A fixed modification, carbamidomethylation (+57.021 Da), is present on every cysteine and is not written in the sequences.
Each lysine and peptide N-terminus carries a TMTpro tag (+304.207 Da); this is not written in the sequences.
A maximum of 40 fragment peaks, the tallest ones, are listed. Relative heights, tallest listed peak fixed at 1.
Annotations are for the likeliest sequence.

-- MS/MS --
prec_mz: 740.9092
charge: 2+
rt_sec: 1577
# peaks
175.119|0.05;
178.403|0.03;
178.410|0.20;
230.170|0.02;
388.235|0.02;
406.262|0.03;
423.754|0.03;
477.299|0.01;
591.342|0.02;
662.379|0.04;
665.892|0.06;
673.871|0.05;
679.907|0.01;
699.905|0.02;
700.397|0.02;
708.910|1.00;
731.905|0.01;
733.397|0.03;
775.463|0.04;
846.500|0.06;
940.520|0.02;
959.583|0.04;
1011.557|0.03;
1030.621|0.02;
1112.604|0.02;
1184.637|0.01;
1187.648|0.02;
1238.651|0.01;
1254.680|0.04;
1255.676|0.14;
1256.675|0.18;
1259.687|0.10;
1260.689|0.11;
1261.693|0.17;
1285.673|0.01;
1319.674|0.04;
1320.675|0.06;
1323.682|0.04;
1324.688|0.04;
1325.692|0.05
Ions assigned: y1 at 175.119 | b1 at 406.262 | b2 at 477.299 | b3 at 591.342 | b4 at 662.379 | parent-CH4SO++ at 708.910 | parent-H2O++ at 731.905 | b5 at 775.463 | b6 at 846.500 | y9-CH4SO at 940.520 | b7 at 959.583 | y10-CH4SO at 1011.557 | b8 at 1030.621
Proposed sequence: TANALALAM[+15.9949]ER [0.90]
Modifications: oxidation on M9
Elemental formula: C56[13C]7H110N16[15N]2O20S
Calculated monoisotopic mass: 1479.8040 Da
Share of listed intensity explained: 47%
Bonds covered: 9 of 10
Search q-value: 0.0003
From protein: Proteasome subunit beta type-6 (PSMB6, P28072)
Position in protein: 190-200
Observed mass: 1479.804 Da
Order taken from the database: M9-E10

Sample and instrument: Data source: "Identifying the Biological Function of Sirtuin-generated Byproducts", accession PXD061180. Material from Homo sapiens was analysed. Sample details: strain: HCT116; material: cell lysate; extract: soluble fraction after 48-58 °C heat gradient; multiplexed treatments: water control, O-acetyl-ADP-ribose, ADP-ribose, nicotinamide, NAD, AMP (1 mM each). Peptides were generated by digestion with trypsin. Run on Orbitrap Fusion Lumos, fragmented with HCD.